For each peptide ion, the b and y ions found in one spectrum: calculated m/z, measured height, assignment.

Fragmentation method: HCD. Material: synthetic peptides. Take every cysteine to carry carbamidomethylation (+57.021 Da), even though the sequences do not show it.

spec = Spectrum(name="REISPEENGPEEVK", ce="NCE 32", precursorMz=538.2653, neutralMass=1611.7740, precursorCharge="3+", msms=[(147.113, 0.35, "y(1)"), (243.637, 0.02, "b(4)^2+"), (246.181, 0.13, "y(2)"), (286.151, 0.04, "b(2)"), (292.164, 0.05, "b(5)^2+"), (301.163, 0.10, "y(5)^2+"), (329.674, 0.04, "y(6)^2+"), (356.685, 0.02, "b(6)^2+"), (375.224, 0.07, "y(3)"), (386.695, 0.01, "y(7)^2+"), (399.235, 0.17, "b(3)"), (421.206, 0.02, "b(7)^2+"), (486.267, 1.00, "b(4)"), (504.266, 0.05, "y(4)"), (506.738, 0.07, "b(9)^2+"), (555.265, 0.03, "b(10)^2+"), (564.264, 0.05, "y(10)^2+"), (583.320, 0.02, "b(5)"), (601.319, 0.18, "y(5)"), (658.341, 0.32, "y(6)"), (712.362, 0.49, "b(6)"), (772.384, 0.27, "y(7)"), (841.405, 0.22, "b(7)"), (901.426, 0.13, "y(8)"), (955.448, 0.02, "b(8)"), (1012.469, 0.05, "b(9)"), (1030.469, 0.03, "y(9)"), (1127.521, 0.01, "y(10)")])

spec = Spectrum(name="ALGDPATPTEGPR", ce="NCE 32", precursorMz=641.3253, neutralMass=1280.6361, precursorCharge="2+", msms=[(175.119, 0.01, "y(1)"), (185.128, 0.39, "b(2)"), (242.150, 0.10, "b(3)"), (272.172, 0.01, "y(2)"), (328.672, 0.02, "y(6)^2+"), (329.193, 0.11, "y(3)"), (357.177, 0.18, "b(4)"), (379.196, 0.03, "y(7)^2+"), (454.230, 0.18, "b(5)"), (458.236, 0.02, "y(4)"), (463.241, 0.31, "y(9)^2+"), (520.754, 0.01, "y(10)^2+"), (525.267, 0.03, "b(6)"), (559.283, 0.02, "y(5)"), (605.807, 0.01, "y(12)^2+"), (626.314, 0.05, "b(7)"), (656.336, 0.58, "y(6)"), (757.384, 0.22, "y(7)"), (828.421, 0.14, "y(8)"), (925.474, 1.00, "y(9)"), (953.457, 0.01, "b(10)"), (1040.501, 0.03, "y(10)"), (1097.522, 0.22, "y(11)"), (1210.606, 0.01, "y(12)")])

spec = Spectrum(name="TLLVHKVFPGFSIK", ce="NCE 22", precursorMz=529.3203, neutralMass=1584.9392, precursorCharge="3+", msms=[(147.113, 0.02, "y(1)"), (215.139, 0.29, "b(2)"), (324.689, 0.11, "y(6)^2+"), (328.223, 0.06, "b(3)"), (346.726, 0.01, "b(6)^2+"), (347.229, 0.01, "y(3)"), (396.261, 0.05, "b(7)^2+"), (398.224, 0.03, "y(7)^2+"), (427.292, 0.01, "b(4)"), (447.758, 0.01, "y(8)^2+"), (469.795, 0.15, "b(8)^2+"), (494.297, 0.01, "y(4)"), (511.805, 0.03, "y(9)^2+"), (518.321, 0.01, "b(9)^2+"), (551.319, 0.02, "y(5)"), (564.350, 0.01, "b(5)"), (580.335, 0.18, "y(10)^2+"), (629.869, 0.23, "y(11)^2+"), (648.372, 0.20, "y(6)"), (663.882, 0.02, "b(12)^2+"), (686.411, 1.00, "y(12)^2+"), (692.445, 0.01, "b(6)"), (720.424, 0.01, "b(13)^2+"), (742.953, 0.04, "y(13)^2+"), (791.514, 0.02, "b(7)"), (795.440, 0.06, "y(7)"), (894.508, 0.03, "y(8)"), (938.582, 0.03, "b(8)"), (1022.603, 0.02, "y(9)")])

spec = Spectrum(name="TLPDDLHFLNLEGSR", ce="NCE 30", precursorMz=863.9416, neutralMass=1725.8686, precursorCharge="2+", msms=[(175.119, 0.02, "y(1)"), (215.139, 0.05, "b(2)"), (262.151, 0.01, "y(2)"), (319.172, 0.07, "y(3)"), (448.215, 0.03, "y(4)"), (536.780, 0.08, "y(9)^2+"), (542.246, 0.01, "b(5)"), (561.299, 0.03, "y(5)"), (593.322, 0.04, "y(10)^2+"), (650.836, 0.05, "y(11)^2+"), (655.330, 0.01, "b(6)"), (675.342, 0.09, "y(6)"), (708.349, 0.02, "y(12)^2+"), (756.876, 1.00, "y(13)^2+"), (788.426, 0.15, "y(7)"), (792.389, 0.03, "b(7)"), (813.418, 0.03, "y(14)^2+"), (935.495, 0.24, "y(8)"), (939.457, 0.02, "b(8)"), (1052.541, 0.01, "b(9)"), (1072.553, 0.19, "y(9)"), (1166.584, 0.01, "b(10)"), (1185.637, 0.05, "y(10)"), (1279.668, 0.01, "b(11)"), (1300.664, 0.02, "y(11)"), (1408.711, 0.01, "b(12)"), (1415.691, 0.02, "y(12)"), (1512.744, 0.10, "y(13)")])

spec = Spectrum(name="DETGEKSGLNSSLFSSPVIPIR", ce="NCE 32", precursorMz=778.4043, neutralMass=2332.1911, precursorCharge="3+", msms=[(175.119, 0.26, "y(1)"), (245.077, 0.31, "b(2)"), (288.203, 0.04, "y(2)"), (346.124, 0.10, "b(3)"), (347.734, 0.21, "y(6)^2+"), (385.256, 0.53, "y(3)"), (391.250, 0.05, "y(7)^2+"), (498.340, 0.12, "y(4)"), (516.236, 0.08, "b(10)^2+"), (532.189, 0.05, "b(5)"), (559.752, 0.07, "b(11)^2+"), (597.408, 0.11, "y(5)"), (603.268, 0.04, "b(12)^2+"), (694.461, 1.00, "y(6)"), (781.493, 0.44, "y(7)"), (868.525, 0.65, "y(8)"), (917.421, 0.10, "b(9)"), (918.437, 0.05, "b(18)^2+"), (1015.594, 0.52, "y(9)"), (1109.589, 0.10, "y(21)^2+"), (1128.678, 0.06, "y(10)"), (1205.528, 0.11, "b(12)"), (1318.612, 0.09, "b(13)")])

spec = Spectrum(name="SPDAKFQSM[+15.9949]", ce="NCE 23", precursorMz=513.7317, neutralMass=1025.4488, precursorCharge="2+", msms=[(166.053, 0.83, "y(1)"), (185.092, 0.28, "b(2)"), (253.085, 0.51, "y(2)"), (300.119, 0.19, "b(3)"), (371.156, 0.15, "b(4)"), (381.144, 0.04, "y(3)"), (421.689, 0.09, "y(7)^2+"), (431.209, 0.06, "b(8)^2+"), (470.216, 1.00, "y(8)^2+"), (499.251, 0.10, "b(5)"), (528.212, 0.11, "y(4)"), (646.320, 0.07, "b(6)"), (656.307, 0.21, "y(5)"), (727.344, 0.22, "y(6)"), (774.378, 0.39, "b(7)"), (842.371, 0.70, "y(7)"), (861.410, 0.46, "b(8)"), (939.424, 0.05, "y(8)")])

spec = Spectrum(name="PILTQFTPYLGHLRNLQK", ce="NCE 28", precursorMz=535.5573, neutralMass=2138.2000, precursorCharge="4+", msms=[(147.113, 0.03, "y(1)"), (211.144, 0.05, "b(2)"), (324.228, 0.03, "b(3)"), (425.276, 0.03, "b(4)"), (446.926, 0.20, "y(11)^3+"), (480.609, 0.04, "y(12)^3+"), (483.286, 0.03, "y(8)^2+"), (529.632, 0.03, "y(13)^3+"), (539.828, 0.07, "y(9)^2+"), (553.334, 0.15, "b(5)"), (621.359, 0.10, "y(10)^2+"), (622.353, 0.02, "b(16)^3+"), (658.399, 0.02, "y(5)"), (669.886, 1.00, "y(11)^2+"), (681.390, 0.04, "y(17)^3+"), (700.403, 0.14, "b(6)"), (720.410, 0.08, "y(12)^2+"), (793.944, 0.02, "y(13)^2+"), (965.564, 0.01, "y(8)")])

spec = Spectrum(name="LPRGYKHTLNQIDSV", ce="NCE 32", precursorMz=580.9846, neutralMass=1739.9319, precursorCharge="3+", msms=[(118.086, 0.37, "y(1)"), (205.118, 0.69, "y(2)"), (211.144, 0.01, "b(2)"), (320.145, 0.07, "y(3)"), (367.245, 0.03, "b(3)"), (424.267, 0.01, "b(4)"), (426.746, 0.02, "b(7)^2+"), (433.229, 0.01, "y(4)"), (477.269, 0.07, "b(8)^2+"), (533.811, 0.13, "b(9)^2+"), (587.330, 0.05, "b(5)"), (590.833, 0.25, "b(10)^2+"), (654.862, 1.00, "b(11)^2+"), (711.404, 0.43, "b(12)^2+"), (715.425, 0.11, "b(6)"), (768.918, 0.70, "b(13)^2+"), (812.434, 0.28, "b(14)^2+"), (852.484, 0.04, "b(7)"), (953.532, 0.02, "b(8)"), (1066.616, 0.03, "b(9)"), (1180.659, 0.01, "b(10)"), (1308.717, 0.01, "b(11)")])

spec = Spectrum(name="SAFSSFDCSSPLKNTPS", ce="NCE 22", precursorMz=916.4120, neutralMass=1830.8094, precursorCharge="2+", msms=[(159.076, 0.01, "b(2)"), (203.103, 1.00, "y(2)"), (304.150, 0.10, "y(3)"), (306.145, 0.04, "b(3)"), (393.177, 0.04, "b(4)"), (418.193, 0.04, "y(4)"), (480.209, 0.01, "b(5)"), (546.288, 0.13, "y(5)"), (627.277, 0.02, "b(6)"), (659.372, 0.01, "y(6)"), (707.819, 0.01, "b(13)^2+"), (720.327, 0.01, "y(13)^2+"), (742.304, 0.04, "b(7)"), (756.425, 0.21, "y(7)"), (763.843, 0.06, "y(14)^2+"), (764.840, 0.04, "b(14)^2+"), (815.364, 0.72, "b(15)^2+"), (837.377, 0.11, "y(15)^2+"), (843.457, 0.07, "y(8)"), (863.891, 0.05, "b(16)^2+"), (902.335, 0.02, "b(8)"), (930.489, 0.04, "y(9)"), (989.367, 0.03, "b(9)"), (1076.399, 0.09, "b(10)"), (1090.520, 0.04, "y(10)"), (1205.547, 0.06, "y(11)"), (1286.536, 0.06, "b(12)"), (1352.615, 0.02, "y(12)"), (1414.631, 0.05, "b(13)"), (1439.647, 0.02, "y(13)"), (1526.679, 0.02, "y(14)"), (1528.674, 0.03, "b(14)"), (1629.721, 0.26, "b(15)")])